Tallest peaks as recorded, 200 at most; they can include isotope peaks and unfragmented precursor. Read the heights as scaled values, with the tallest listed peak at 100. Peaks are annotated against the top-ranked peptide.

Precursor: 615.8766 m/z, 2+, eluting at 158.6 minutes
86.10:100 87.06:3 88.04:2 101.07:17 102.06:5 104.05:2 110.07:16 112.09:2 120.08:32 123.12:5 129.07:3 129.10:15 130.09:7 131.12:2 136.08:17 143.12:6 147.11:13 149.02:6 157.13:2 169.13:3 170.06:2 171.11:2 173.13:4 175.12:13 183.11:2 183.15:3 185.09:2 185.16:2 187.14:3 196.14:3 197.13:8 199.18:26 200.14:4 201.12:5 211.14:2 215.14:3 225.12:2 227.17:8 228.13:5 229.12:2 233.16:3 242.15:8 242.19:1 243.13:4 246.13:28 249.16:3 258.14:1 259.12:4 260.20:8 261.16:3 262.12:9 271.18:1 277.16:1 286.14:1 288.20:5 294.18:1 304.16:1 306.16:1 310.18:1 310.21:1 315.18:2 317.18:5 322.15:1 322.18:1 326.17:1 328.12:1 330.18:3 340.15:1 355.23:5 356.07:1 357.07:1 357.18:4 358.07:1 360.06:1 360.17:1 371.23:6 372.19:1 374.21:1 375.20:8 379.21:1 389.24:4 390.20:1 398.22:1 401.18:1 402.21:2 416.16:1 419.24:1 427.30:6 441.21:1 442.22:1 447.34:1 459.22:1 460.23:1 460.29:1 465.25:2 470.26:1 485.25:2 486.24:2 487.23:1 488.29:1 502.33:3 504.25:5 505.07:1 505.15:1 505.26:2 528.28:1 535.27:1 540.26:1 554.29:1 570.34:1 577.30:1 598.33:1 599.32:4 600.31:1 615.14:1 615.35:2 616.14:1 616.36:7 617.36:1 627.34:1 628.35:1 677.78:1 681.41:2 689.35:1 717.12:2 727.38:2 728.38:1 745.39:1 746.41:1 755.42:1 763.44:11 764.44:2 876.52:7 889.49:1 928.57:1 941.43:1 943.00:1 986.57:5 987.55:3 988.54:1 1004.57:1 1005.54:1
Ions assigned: imm(L/I) (86.10), imm(F) (120.08), a2 (199.18), imm(Q) (101.07), y1-H2O (129.10), y1 (147.11), y6 (763.44), internal-FN (262.12), y2 (260.20), internal-LQ (242.15), b2 (227.17), internal-IFN (375.20), y1-NH3 (130.09), y7 (876.52), y3-H2O (371.23), internal-NI (228.13), y8-H2O (986.57), b3 (355.23), internal-FNIE (504.25), imm(E) (102.06), y3 (389.24), internal-IE (243.13), internal-NI-CO (200.14), internal-NIE (357.18), internal-IF-CO (233.16), internal-IF (261.16), y4 (502.33), imm(N) (87.06), internal-IE-CO (215.14), y8-NH3 (987.55), internal-IE-H2O (225.12), y6 13C (764.44), y2-H2O (242.19), y8 (1004.57), internal-IFNI (488.29), internal-NIEL (470.26), y6-NH3 (746.41)
Candidate: LLQIFNIELK
Confidence: 0.99
Calculated mass: 1229.7384 Da
Precursor mass error: +0.2 ppm
Protein match: Clathrin heavy chain (A0A3Q0KQD5)
Measured neutral mass: 1229.739 Da
Order taken from the database: F5-N6

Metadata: The sample material stems from Schistosoma mansoni. Recorded for this sample: material: male head; time: adult, 45 days after mouse infection; sex: male. Digestion of the proteins employed trypsin.